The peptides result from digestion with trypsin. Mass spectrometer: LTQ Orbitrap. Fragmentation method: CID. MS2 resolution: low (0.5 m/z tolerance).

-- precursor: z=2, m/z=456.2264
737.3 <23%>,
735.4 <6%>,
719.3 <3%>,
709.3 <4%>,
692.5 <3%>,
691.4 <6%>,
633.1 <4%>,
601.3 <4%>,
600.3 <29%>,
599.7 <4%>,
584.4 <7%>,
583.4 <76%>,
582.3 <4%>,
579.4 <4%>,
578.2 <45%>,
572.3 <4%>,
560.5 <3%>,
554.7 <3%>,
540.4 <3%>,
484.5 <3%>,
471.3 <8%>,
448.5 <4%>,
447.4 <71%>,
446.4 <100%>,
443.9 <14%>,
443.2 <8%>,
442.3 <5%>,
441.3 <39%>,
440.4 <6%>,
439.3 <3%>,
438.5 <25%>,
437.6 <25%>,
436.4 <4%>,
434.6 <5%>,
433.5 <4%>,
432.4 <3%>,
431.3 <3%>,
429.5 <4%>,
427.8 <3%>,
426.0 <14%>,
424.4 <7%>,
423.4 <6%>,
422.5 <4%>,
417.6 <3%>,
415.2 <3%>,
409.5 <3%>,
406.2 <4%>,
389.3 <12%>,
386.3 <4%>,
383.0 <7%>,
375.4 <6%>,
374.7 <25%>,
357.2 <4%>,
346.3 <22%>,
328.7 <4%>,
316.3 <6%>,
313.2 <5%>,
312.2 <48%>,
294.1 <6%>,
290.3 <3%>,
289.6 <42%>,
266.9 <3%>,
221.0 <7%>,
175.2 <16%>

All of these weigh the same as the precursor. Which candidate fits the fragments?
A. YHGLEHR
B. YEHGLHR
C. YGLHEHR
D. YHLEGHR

Option C, YGLHEHR. Totals of matched b and y ions: 8 for A, 5 for B, 12 for C and 5 for D.

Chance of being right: 99%
What each peak is: 175.2 [y(1) +R]; 312.2 [y(2) +H]; 441.3 [y(3) +E]; 578.2 [y(4) +H]; 289.6 [y(4) 2+]; 691.4 [y(5) +L]; 346.3 [y(5) 2+]; 374.7 [y(6) 2+ +G]; 471.3 [b(4)]; 600.3 [b(5) +E]; 737.3 [b(6) +H]; 582.3 [b(5)-H2O]; 719.3 [b(6)-H2O]; 442.3 [y(3) M+1]; 601.3 [b(5) M+1]; 692.5 [y(5) M+1]